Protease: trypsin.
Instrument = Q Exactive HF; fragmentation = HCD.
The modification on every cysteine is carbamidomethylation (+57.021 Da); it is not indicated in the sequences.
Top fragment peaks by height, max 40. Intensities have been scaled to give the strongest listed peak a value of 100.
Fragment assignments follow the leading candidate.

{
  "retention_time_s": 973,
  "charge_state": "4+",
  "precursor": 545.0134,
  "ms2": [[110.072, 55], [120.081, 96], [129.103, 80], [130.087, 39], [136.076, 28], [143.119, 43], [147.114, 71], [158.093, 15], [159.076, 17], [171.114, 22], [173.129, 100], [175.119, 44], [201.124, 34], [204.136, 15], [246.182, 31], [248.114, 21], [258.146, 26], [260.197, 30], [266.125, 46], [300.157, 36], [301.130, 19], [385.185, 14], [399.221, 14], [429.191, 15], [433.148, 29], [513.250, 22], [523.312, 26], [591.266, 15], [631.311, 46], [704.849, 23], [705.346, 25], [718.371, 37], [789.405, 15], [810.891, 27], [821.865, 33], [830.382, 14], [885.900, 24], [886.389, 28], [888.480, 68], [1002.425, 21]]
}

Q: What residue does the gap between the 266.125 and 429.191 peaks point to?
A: Difference 163.066, in line with tyrosine (Y) (residue mass 163.063).

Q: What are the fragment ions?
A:
* 147.11 = y1 +K
* 260.20 = y2 +L
* 204.14 = y3^2 +F
* 631.31 = y10^2
* 704.85 = y11^2 +F
* 810.89 = y13^2 +PD
* 266.13 = b3 +GAH
* 429.19 = b4 +Y
* 385.19 = b7^2 +KPD
* 821.87 = b14^2
* 885.90 = b15^2 +Q
* 129.10 = y1-18
* 130.09 = y1-17
* 248.11 = b3-18
* 301.13 = internal-HY
* 110.07 = imm. H
* 120.08 = imm. F
* 136.08 = imm. Y
* 705.35 = y11^2 13C

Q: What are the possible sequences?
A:
1. GAHYKPDFPNRDDEQFLK, probability 99%